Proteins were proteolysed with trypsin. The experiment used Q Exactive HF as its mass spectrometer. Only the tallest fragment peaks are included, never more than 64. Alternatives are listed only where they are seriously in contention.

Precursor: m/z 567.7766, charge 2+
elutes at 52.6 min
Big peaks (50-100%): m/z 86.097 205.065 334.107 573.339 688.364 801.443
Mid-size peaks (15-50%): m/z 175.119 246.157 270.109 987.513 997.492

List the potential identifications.
M[Oxidation]GELDVEVAR, high, 99%

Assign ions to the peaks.
175.119 -> y1; 246.157 -> y2; 573.339 -> y5; 688.364 -> y6; 801.443 -> y7; 987.513 -> y9; 205.065 -> b2; 334.107 -> b3; 270.109 -> b3-CH4SO; 86.097 -> imm L/I

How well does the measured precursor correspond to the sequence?
Using the theoretical m/z of 567.7766, one obtains an error of 0.0 ppm.